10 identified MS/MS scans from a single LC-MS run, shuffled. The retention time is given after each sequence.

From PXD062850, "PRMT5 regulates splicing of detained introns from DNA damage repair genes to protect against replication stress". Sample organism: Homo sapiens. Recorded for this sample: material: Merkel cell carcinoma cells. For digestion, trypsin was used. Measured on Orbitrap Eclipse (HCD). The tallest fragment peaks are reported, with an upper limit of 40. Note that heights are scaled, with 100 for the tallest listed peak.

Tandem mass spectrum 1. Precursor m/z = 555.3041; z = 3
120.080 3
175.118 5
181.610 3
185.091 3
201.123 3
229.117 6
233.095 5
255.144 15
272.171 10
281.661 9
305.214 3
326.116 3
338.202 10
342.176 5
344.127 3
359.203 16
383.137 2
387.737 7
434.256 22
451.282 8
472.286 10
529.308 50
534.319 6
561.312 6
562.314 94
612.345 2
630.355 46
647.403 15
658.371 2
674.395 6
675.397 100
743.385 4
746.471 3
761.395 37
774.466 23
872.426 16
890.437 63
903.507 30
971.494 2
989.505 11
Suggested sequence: [TMTpro]-EQLVEMTGLSPR, probability 0.99
Annotated peaks: y1+ (175.118) | y2+ (272.171) | y3+ (359.203) | y4+ (472.286) | y5+ (529.308) | y6+ (630.355) | y7+ (761.395) | y8+ (890.437) | y9+ (989.505) | b1+ (434.256) | b2+ (562.314) | b3+ (675.397) | b4+ (774.466) | b5+ (903.507) | y2-NH3+ (255.144) | y3-NH3+ (342.176) | y6-H2O+ (612.345) | y7-H2O+ (743.385) | y8-H2O+ (872.426) | y9-H2O+ (971.494) | b3-NH3+ (658.371) | a2+ (534.319) | a3+ (647.403) | a4+ (746.471) | internal SP (185.091) | internal LS (201.123) | internal VE (229.117) | internal MT (233.095) | whole tag (305.214)
tR = 38.6 min

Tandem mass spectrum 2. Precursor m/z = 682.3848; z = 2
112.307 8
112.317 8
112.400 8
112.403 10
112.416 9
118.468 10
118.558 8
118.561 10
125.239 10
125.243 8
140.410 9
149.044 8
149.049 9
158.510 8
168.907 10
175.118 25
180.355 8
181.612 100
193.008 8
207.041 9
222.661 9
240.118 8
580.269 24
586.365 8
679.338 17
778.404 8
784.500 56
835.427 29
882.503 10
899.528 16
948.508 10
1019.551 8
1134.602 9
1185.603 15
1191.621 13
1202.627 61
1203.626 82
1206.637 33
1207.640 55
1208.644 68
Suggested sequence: [TMTpro]-C[Carbamidomethyl]DVVGLAAVR, probability 0.99
Annotated peaks: y1+ (175.118) | y6+ (586.365) | y8+ (784.500) | y9+ (899.528) | b2+ (580.269) | b3+ (679.338) | b4+ (778.404) | b5+ (835.427) | b6+ (948.508) | b7+ (1019.551) | y9-NH3+ (882.503)
tR = 23.4 min

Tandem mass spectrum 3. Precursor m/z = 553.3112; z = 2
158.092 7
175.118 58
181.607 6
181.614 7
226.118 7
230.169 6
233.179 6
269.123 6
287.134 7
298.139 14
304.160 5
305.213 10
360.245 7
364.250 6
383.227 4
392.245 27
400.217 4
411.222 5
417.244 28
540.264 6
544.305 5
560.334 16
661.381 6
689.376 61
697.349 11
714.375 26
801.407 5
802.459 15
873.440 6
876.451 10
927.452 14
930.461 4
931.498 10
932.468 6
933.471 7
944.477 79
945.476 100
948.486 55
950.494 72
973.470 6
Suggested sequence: [TMTpro]-SPAEIER, probability 0.99
Annotated peaks: y1+ (175.118) | y2+ (304.160) | y3+ (417.244) | y6+ (714.375) | b1+ (392.245) | b3+ (560.334) | b4+ (689.376) | b5+ (802.459) | b6+ (931.498) | y1-NH3+ (158.092) | y2-NH3+ (287.134) | y3-NH3+ (400.217) | y6-NH3+ (697.349) | a1+ (364.250) | a4+ (661.381) | precursor-H2O++ (544.305) | internal PAE (298.139) | internal PAEI (411.222) | internal PAEIE (540.264) | whole tag (305.213)
tR = 8.2 min

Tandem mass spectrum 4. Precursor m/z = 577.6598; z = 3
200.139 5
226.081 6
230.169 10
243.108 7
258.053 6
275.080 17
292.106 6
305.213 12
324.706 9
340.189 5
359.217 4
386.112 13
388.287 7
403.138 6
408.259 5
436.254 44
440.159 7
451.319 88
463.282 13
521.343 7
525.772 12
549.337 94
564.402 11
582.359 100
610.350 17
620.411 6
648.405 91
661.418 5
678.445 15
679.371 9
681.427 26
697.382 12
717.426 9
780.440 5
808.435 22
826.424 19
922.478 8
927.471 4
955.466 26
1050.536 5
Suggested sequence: [TMTpro]-MIVC[Carbamidomethyl]NQVMK[TMTpro], probability 0.99
Annotated peaks: y1+ (451.319) | y2+ (582.359) | y3+ (681.427) | b1+ (436.254) | b2+ (549.337) | b3+ (648.405) | b4+ (808.435) | b5+ (922.478) | b6+ (1050.536) | a1+ (408.259) | a2+ (521.343) | a3+ (620.411) | a4+ (780.440) | internal NQ (243.108) | internal C[Carbamidomethyl]N (275.080) | internal C[Carbamidomethyl]NQ (403.138) | whole tag (305.213)
Likely interfering peptide: [TMTpro]-SAFSEEVNIK[TMTpro] (3+, m/z 578.00): b2+ (463.282) | y2+ (564.402) | b3+ (610.350) | y3+ (678.445) | b4+ (697.382) | b5+ (826.424) | b6+ (955.466)
tR = 29.7 min

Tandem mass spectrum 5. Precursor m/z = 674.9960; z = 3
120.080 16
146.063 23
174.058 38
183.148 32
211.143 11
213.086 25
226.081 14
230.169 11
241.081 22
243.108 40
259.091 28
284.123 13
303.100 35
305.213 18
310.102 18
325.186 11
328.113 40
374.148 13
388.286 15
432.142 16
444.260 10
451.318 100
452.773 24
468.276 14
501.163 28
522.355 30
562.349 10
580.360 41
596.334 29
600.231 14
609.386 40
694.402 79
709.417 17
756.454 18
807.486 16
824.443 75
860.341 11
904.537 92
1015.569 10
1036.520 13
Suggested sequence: [Acetyl]-MEESVNQMQPLNEK[TMTpro], probability 0.99
Annotated peaks: y1+ (451.318) | y2+ (580.360) | y3+ (694.402) | y4+ (807.486) | y5+ (904.537) | y5++ (452.773) | b1+ (174.058) | b2+ (303.100) | b3+ (432.142) | b7+ (860.341) | y2-H2O+ (562.349) | y5-NH3++ (444.260) | y6-NH3+ (1015.569) | b4-H2O+ (501.163) | b5-H2O+ (600.231) | a1+ (146.063) | internal PL-CO (183.148) | internal PL (211.143) | internal EE-H2O (241.081) | internal NQ (243.108) | internal EE (259.091) | internal PLN (325.186) | internal NQM (374.148) | whole tag (305.213)
Likely interfering peptide: [TMTpro]-YQIDPDAC[Carbamidomethyl]FSAK[TMTpro] (3+, m/z 675.02): y2+ (522.355) | b2+ (596.334) | y3+ (609.386) | b3+ (709.417) | y4+ (756.454) | b4+ (824.443) | b6+ (1036.520)
tR = 32.4 min

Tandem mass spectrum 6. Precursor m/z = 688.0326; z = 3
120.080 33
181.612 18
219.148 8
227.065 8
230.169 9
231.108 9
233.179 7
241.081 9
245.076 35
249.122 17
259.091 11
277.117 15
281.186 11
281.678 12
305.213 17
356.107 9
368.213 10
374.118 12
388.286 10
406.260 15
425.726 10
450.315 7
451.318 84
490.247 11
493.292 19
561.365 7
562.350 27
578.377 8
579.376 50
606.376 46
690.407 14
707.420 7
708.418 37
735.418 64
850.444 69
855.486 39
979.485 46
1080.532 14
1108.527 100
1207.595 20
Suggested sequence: [TMTpro]-TSLEDEEVFEQK[TMTpro], probability 0.99
Annotated peaks: y1+ (451.318) | y2+ (579.376) | y3+ (708.418) | y4+ (855.486) | b1+ (406.260) | b2+ (493.292) | b3+ (606.376) | b4+ (735.418) | b5+ (850.444) | b6+ (979.485) | b7+ (1108.527) | b8+ (1207.595) | y2-H2O+ (561.365) | y2-NH3+ (562.350) | y2-NH3++ (281.678) | y3-H2O+ (690.407) | a3+ (578.377) | a4+ (707.420) | a7+ (1080.532) | internal ED-H2O (227.065) | internal EE-H2O (241.081) | internal ED (245.076) | internal FE-CO (249.122) | internal EE (259.091) | internal FE (277.117) | internal EDE-H2O (356.107) | internal EDE (374.118) | Imm-F (120.080) | whole tag (305.213)
tR = 29.9 min

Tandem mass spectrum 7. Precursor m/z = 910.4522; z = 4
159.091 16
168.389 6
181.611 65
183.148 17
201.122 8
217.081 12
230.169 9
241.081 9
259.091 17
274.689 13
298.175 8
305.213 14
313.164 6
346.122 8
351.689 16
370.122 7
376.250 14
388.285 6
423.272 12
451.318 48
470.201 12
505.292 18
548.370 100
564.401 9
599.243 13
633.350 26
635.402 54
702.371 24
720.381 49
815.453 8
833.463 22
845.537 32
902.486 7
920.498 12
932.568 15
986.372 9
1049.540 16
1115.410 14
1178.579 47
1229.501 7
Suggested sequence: [TMTpro]-AEQSISEEPGWEEEEEELMGISPISPK[TMTpro], probability 0.99
Annotated peaks: y1+ (451.318) | y2+ (548.370) | y2++ (274.689) | y3+ (635.402) | y5+ (845.537) | y5++ (423.272) | y6+ (932.568) | b1+ (376.250) | b2+ (505.292) | b3+ (633.350) | b4+ (720.381) | b5+ (833.463) | b6+ (920.498) | b7+ (1049.540) | b8+ (1178.579) | b4-H2O+ (702.371) | b5-H2O+ (815.453) | b6-H2O+ (902.486) | internal SI (201.122) | internal SE (217.081) | internal EE-H2O (241.081) | internal EE (259.091) | internal ISP (298.175) | internal SEE (346.122) | internal EPGW (470.201) | internal PGWEE (599.243) | Imm-W (159.091) | whole tag (305.213)
tR = 76.7 min

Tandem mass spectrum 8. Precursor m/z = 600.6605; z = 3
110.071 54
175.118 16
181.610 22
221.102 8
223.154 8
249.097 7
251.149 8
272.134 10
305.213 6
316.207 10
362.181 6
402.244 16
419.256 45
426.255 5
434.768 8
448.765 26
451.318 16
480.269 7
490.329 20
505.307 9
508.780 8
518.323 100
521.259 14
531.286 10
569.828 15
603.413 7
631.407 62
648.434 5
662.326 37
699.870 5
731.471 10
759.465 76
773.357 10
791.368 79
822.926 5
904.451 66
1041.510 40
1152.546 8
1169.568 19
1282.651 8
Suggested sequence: [TMTpro]-NVIQHLEMELNR, probability 0.99
Annotated peaks: y1+ (175.118) | y3+ (402.244) | y4+ (531.286) | y5+ (662.326) | y6+ (791.368) | y7+ (904.451) | y8+ (1041.510) | y8++ (521.259) | y9+ (1169.568) | y10+ (1282.651) | b1+ (419.256) | b2+ (518.323) | b3+ (631.407) | b4+ (759.465) | b5++ (448.765) | b6++ (505.307) | b7++ (569.828) | b9++ (699.870) | y2-NH3+ (272.134) | y6-H2O+ (773.357) | y9-NH3+ (1152.546) | a2+ (490.329) | a3+ (603.413) | a4+ (731.471) | internal HL-CO (223.154) | internal HL (251.149) | Imm-H (110.071) | whole tag (305.213)
tR = 49.4 min

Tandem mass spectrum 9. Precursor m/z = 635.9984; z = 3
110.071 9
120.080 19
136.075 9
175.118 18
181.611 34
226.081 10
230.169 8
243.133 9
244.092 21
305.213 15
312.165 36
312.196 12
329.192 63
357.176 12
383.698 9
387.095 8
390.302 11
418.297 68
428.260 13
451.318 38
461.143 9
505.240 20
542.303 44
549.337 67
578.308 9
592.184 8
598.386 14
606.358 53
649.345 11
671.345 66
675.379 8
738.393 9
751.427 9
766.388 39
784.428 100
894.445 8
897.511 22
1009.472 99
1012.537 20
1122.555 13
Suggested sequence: [TMTpro]-LMGC[Carbamidomethyl]QDILENVPGR, probability 0.99
Annotated peaks: y1+ (175.118) | y3+ (329.192) | y4+ (428.260) | y5+ (542.303) | y6+ (671.345) | y7+ (784.428) | y8+ (897.511) | y9+ (1012.537) | b1+ (418.297) | b2+ (549.337) | b3+ (606.358) | b4+ (766.388) | b5+ (894.445) | b6+ (1009.472) | b7+ (1122.555) | y3-NH3+ (312.165) | a1+ (390.302) | a4+ (738.393) | internal LE (243.133) | internal QD (244.092) | internal QDI (357.176) | internal GC[Carbamidomethyl]QD (461.143) | whole tag (305.213)
tR = 46.4 min

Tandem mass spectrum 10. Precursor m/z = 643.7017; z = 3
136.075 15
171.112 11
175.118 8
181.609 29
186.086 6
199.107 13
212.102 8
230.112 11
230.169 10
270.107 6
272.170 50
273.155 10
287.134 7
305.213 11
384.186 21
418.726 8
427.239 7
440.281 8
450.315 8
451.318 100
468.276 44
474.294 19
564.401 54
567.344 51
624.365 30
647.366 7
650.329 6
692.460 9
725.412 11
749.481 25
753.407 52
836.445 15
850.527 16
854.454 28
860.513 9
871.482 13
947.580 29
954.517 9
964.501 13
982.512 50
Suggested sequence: [TMTpro]-YVGETQPTGQIK[TMTpro], probability 0.99
Annotated peaks: y1+ (451.318) | y2+ (564.401) | y3+ (692.460) | y4+ (749.481) | y5+ (850.527) | y6+ (947.580) | y6++ (474.294) | b1+ (468.276) | b2+ (567.344) | b3+ (624.365) | b4+ (753.407) | b5+ (854.454) | b6+ (982.512) | b5-H2O+ (836.445) | b6-H2O+ (964.501) | a1+ (440.281) | a4+ (725.412) | a6+ (954.517) | internal PT-CO (171.112) | internal GQ (186.086) | internal PT (199.107) | internal TQ-H2O (212.102) | internal TQ (230.112) | internal TGQ (287.134) | internal QPTG (384.186) | Imm-Y (136.075) | whole tag (305.213)
tR = 15.0 min